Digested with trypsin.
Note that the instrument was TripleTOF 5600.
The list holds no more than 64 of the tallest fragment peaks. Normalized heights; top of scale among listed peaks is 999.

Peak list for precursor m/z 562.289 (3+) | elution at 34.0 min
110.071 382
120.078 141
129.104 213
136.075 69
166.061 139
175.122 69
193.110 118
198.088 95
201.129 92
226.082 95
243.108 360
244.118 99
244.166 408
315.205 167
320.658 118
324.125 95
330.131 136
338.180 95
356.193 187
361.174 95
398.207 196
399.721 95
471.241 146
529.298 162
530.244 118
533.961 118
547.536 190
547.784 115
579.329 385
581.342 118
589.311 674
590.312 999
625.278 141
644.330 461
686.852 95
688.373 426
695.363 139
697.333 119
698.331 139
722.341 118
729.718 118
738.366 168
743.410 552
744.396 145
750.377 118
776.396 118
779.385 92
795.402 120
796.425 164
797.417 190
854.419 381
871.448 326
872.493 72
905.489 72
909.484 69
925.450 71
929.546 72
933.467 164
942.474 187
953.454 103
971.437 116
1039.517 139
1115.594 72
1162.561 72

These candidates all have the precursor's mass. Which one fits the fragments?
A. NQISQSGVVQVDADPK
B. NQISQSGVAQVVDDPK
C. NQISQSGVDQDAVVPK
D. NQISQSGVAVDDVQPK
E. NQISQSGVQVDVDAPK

E fits best. b and y ion matches: 5 for A, 4 for B, 4 for C, 4 for D and 8 for E.

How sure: 0.99
Assigned peaks: y2 (244.166) | y3 (315.205) | y5 (529.298) | y6 (644.330) | y8 (871.448) | b2 (243.108) | b3 (356.193) | b9 (942.474) | y8-NH3 (854.419) | b2-NH3 (226.082) | b3-H2O (338.180) | b7-H2O (697.333) | b9-NH3 (925.450) | int. DVD (330.131)